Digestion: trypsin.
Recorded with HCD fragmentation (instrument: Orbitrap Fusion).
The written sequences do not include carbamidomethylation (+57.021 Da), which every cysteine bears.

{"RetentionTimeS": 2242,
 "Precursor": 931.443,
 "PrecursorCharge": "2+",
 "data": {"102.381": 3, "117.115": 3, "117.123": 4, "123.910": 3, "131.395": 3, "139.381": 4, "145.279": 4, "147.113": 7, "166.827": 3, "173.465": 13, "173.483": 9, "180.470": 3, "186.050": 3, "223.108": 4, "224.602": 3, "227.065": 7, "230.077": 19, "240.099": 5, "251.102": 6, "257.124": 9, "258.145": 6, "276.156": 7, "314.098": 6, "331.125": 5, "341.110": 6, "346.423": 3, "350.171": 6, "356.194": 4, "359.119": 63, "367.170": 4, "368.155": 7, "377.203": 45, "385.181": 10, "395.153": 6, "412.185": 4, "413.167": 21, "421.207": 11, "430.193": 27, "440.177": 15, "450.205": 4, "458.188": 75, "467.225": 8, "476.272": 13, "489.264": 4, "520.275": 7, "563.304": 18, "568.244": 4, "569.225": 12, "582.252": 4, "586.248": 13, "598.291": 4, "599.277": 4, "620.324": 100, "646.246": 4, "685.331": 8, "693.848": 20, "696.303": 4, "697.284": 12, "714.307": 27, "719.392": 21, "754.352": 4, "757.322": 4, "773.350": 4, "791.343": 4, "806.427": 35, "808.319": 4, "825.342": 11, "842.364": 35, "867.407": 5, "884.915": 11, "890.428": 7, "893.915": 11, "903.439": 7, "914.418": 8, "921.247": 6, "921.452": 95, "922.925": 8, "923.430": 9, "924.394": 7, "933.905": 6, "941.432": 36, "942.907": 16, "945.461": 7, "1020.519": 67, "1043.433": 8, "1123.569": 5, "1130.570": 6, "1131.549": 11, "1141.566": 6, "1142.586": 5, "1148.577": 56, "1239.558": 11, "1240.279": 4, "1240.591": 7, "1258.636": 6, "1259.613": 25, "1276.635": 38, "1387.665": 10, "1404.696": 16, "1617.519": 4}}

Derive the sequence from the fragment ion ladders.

The neutral mass calculated from the precursor m/z 931.443 and charge 2+ is 1860.871 Da.

y fragments, read from the C-terminus, starting with one water and one proton (19.018):
y1 147.113: +128.095 = K
y2 276.156: +129.043 = E
y3 377.203: +101.047 = T
y4 476.272: +99.069 = V
y5 563.304: +87.032 = S
y6 620.324: +57.020 = G
y7 719.392: +99.068 = V
y8 806.427: +87.035 = S
y9 921.452: +115.025 = D
y10 1020.519: +99.067 = V
y11 1148.577: +128.058 = Q
y12 1276.635: +128.058 = Q
y13 1404.696: +128.061 = Q
What remains between the final y ion and the whole peptide (MH+)? 457.18 = an unassigned stretch

Starting from a proton (1.007), the b series reads from the N-terminus:
b 359.119: +358.112 = an unassigned stretch
b 458.188: +99.069 = V
b 586.248: +128.060 = Q
b 714.307: +128.059 = Q
b 842.364: +128.057 = Q
b 941.432: +99.068 = V

Sequence with mass gaps: <358.112>VQQQVDSVGSVTEK.

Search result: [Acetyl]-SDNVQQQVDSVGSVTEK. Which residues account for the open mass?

[Acetyl]-SDN weighs 358.112, for the gap of 358.112.
Total: 1860.870 Da calculated, 1860.871 Da from the precursor.

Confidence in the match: 0.99
Peak labels:
147.113: y1 +K
276.156: y2 +E
377.203: y3 +T
476.272: y4 +V
563.304: y5 +S
620.324: y6 +G
719.392: y7 +V
806.427: y8 +S
921.452: y9 +D
1020.519: y10 +V
1148.577: y11 +Q
1276.635: y12 +Q
1404.696: y13 +Q
359.119: b3 +[Acetyl]-SDN
458.188: b4 +V
586.248: b5 +Q
714.307: b6 +Q
842.364: b7 +Q
941.432: b8 +V
258.145: y2-18
903.439: y9-18
1130.570: y11-18
1131.549: y11-17
1258.636: y12-18
1259.613: y12-17
1387.665: y13-17
693.848: y13-18^2
227.065: b2-18
341.110: b3-18
440.177: b4-18
569.225: b5-17
697.284: b6-17
825.342: b7-17
331.125: a3
430.193: a4
922.925: parent-17^2
230.077: internal-DN
257.124: internal-QQ
356.194: internal-VQQ
385.181: internal-QQQ
923.430: parent-17^2 iso1